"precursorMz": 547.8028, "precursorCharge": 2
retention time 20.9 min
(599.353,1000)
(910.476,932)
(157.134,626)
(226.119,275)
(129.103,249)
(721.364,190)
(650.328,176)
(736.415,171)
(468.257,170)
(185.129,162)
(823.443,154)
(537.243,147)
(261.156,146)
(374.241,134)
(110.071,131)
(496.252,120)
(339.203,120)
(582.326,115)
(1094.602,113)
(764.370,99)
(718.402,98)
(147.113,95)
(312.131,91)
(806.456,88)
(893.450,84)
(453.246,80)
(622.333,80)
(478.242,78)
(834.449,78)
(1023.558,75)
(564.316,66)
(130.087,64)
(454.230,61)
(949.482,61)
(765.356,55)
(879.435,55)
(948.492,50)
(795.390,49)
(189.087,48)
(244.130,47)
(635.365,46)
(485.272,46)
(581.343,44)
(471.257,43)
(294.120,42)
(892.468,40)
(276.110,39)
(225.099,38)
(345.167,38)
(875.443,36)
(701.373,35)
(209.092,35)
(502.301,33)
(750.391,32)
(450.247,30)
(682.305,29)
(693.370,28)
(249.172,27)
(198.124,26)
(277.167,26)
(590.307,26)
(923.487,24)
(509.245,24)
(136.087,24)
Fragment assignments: immonium H 110.071, y1-H2O 129.103, y1-NH3 130.087, y1 147.113, a2 157.134, b2 185.129, int. PQ-CO 198.124, int. SH 225.099, int. PQ 226.119, y2-NH3 244.130, y2 261.156, int. SSH-H2O 294.120, int. SSH 312.131, int. PQI 339.203, y3 374.241, int. PQIN 453.246, a5 468.257, b5-H2O 478.242, y4-NH3 485.272, b5 496.252, y4 502.301, y5-NH3 582.326, y5 599.353, a7 693.370, b7 721.364, y6 736.415, a8 806.456, y7 823.443, b8 834.449, y8-H2O 892.468, y8-NH3 893.450, y8 910.476, b9 948.492, y9 1023.558, prec 1094.602
Rank 1: AISSHPQINK
Conf.: confident, 99%
Modifications: none
Formula: C47H79N15O15
Monoisotopic mass: 1093.5880 Da
Error: +2.8 ppm
Bond coverage: 9 of 9
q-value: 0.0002
From protein: Retinaldehyde dehydrogenase 3 (ALDH1A3, P47895)
Position in protein: 243-252
Taxon: Homo sapiens
Precursor neutral mass: 1093.591 Da
Residues whose order the peaks leave open: none

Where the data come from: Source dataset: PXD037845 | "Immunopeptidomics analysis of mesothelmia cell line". Organism of origin: Homo sapiens. Digestion enzyme: none used. Data acquired on Orbitrap Fusion.